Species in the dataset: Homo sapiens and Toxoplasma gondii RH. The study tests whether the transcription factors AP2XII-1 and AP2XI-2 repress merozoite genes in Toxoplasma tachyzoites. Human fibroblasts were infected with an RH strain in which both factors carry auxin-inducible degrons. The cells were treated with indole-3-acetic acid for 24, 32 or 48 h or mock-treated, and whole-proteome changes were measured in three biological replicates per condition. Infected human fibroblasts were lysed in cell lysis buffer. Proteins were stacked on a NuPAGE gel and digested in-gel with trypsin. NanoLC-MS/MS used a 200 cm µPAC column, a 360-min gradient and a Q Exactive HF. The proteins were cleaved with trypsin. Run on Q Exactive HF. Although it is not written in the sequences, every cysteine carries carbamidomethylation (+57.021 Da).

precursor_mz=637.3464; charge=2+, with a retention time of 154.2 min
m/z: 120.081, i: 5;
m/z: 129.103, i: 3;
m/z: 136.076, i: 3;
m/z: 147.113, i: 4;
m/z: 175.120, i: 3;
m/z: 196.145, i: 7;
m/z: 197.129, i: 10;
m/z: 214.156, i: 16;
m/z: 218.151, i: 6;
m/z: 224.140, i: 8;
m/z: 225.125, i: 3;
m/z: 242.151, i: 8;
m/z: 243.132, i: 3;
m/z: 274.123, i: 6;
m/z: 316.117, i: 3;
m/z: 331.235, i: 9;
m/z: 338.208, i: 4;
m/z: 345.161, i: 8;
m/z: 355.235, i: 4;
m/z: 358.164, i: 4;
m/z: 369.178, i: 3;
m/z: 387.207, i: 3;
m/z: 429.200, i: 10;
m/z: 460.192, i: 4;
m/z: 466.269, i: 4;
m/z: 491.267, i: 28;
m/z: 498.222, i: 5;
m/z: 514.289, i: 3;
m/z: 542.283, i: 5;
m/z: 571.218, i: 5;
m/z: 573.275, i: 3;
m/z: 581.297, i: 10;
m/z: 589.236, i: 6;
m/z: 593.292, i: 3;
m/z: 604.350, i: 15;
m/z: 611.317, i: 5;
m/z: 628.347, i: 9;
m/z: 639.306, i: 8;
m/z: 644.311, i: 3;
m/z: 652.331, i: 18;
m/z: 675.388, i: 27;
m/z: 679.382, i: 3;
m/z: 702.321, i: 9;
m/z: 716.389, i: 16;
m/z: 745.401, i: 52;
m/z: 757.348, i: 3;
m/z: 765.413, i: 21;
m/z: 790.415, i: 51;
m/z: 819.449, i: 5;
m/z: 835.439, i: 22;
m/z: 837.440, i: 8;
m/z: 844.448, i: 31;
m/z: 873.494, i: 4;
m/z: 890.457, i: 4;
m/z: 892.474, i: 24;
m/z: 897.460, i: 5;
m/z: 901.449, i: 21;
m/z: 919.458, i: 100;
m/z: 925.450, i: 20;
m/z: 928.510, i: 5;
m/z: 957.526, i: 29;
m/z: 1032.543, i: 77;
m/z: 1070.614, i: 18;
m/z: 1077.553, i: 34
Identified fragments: [(919.458, "y8"), (1032.543, "y9"), (790.415, "y7"), (491.267, "y4"), (675.388, "y6"), (901.449, "y8-H2O"), (765.413, "b7-H2O"), (925.450, "b8-H2O"), (652.331, "b6-H2O"), (214.156, "a2"), (604.350, "y5"), (581.297, "b5-H2O"), (429.200, "internal IEDA"), (628.347, "prec-H2O++"), (331.235, "y3"), (242.151, "b2"), (224.140, "b2-H2O"), (345.161, "internal ALC"), (274.123, "internal LC"), (218.151, "y2"), (355.235, "b3"), (338.208, "b3-NH3"), (466.269, "b4-H2O"), (358.164, "internal IED"), (147.113, "y1"), (316.117, "internal EDA"), (129.103, "y1-H2O"), (387.207, "internal LCL"), (225.125, "b2-NH3")]
Interpretation: QLIEDALCLAK - near certain, 99%
Modified residues: only the fixed ones
Bonds covered: 9 of 10
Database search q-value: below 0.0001
From protein: Glycylpeptide N-tetradecanoyltransferase (BN1205_039310, A0A125YVL3)
Measured neutral mass: 1272.678 Da
Order not shown by the fragments: Q1-L2